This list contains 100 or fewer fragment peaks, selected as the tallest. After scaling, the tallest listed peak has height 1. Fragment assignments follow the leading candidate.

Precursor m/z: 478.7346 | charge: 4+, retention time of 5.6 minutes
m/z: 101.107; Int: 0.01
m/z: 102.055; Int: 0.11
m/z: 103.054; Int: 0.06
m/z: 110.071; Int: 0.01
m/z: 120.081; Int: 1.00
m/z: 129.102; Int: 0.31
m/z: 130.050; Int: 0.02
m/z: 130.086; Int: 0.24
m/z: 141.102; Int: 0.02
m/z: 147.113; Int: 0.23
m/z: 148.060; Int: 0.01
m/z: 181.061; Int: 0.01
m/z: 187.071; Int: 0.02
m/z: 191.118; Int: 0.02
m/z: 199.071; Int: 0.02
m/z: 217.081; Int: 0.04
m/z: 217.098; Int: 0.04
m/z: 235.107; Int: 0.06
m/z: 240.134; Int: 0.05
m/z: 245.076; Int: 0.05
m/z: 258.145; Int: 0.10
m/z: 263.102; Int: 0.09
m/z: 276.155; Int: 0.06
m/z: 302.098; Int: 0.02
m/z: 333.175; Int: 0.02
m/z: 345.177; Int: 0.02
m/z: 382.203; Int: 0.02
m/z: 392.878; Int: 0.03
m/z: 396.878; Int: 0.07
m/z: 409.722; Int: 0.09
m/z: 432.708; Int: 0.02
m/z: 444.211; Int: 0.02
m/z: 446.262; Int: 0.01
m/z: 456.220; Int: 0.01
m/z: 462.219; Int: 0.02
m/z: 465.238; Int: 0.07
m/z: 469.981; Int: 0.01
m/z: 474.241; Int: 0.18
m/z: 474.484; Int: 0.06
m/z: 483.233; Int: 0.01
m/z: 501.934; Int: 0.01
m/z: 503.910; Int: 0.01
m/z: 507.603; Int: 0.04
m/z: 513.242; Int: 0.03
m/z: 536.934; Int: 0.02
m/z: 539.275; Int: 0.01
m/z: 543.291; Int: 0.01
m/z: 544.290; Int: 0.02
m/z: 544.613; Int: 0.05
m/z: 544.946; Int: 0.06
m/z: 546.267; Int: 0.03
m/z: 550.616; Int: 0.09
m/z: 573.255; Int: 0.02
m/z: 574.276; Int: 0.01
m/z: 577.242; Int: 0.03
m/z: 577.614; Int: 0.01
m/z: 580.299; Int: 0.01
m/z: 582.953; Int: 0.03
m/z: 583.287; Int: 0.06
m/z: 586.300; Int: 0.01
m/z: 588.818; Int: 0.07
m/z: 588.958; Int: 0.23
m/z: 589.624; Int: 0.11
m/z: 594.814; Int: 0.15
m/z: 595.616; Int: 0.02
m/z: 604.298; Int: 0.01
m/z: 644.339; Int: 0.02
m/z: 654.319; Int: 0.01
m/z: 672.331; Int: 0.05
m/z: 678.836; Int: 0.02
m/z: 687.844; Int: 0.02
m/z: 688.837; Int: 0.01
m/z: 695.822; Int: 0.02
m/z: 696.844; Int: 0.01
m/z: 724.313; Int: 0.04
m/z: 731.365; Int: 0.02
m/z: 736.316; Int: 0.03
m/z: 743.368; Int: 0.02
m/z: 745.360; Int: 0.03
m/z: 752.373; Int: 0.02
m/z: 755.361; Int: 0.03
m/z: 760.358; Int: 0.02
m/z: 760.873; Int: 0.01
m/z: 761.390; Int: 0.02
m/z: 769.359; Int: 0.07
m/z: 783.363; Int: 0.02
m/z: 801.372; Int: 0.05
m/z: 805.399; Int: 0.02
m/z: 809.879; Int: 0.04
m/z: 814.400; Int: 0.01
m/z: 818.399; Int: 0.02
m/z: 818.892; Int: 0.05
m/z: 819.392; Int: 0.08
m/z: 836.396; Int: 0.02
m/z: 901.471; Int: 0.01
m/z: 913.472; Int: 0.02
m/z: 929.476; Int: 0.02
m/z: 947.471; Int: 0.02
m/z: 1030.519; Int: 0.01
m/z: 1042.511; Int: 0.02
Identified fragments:
- 147.11: y1 +K
- 276.16: y2 +E
- 446.26: y4 +AV
- 409.72: y7++ +SRE
- 947.47: y8 +E
- 474.24: y8++
- 588.82: y10++ +TK
- 392.88: y10+++
- 507.60: y13+++ +SEK
- 550.62: y14+++ +E
- 588.96: y15+++ +D
- 263.10: b2 +FD
- 736.32: b6
- 483.23: b8++ +TK
- 769.36: b13++
- 513.24: b13+++
- 818.89: b14++ +V
- 546.27: b14+++
- 129.10: y1-H2O
- 130.09: y1-NH3
- 258.15: y2-H2O
- 929.48: y8-H2O
- 465.24: y8-H2O++
- 580.30: y10-NH3++
- 760.36: b13-H2O++
- 809.88: b14-H2O++
- 235.11: a2
- 474.48: prec-NH3++++
- 199.07: ES-H2O internal
- 217.08: ES internal
- 245.08: DE internal
- 345.18: SEK internal
- 101.11: Imm-K
- 102.06: Imm-E
- 120.08: Imm-F
- 819.39: b14++ iso1
Peptide: FDESEKTKESREAVEK, fairly high, 90%
Mods: none
Chemical formula: C80H130N22O32
Calculated monoisotopic mass: 1910.9222 Da
Protein: Endoplasmin (HSP90B1, P14625)
Position in protein: 598-613
Observed mass: 1910.909 Da
Order not shown by the fragments: S4-K6, T7-K8, S10-E12

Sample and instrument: The sample originates from Homo sapiens. Sample details: method: Q Exactive, LC-MS/MS. Digestion was done with trypsin. Note that fragmentation was by HCD.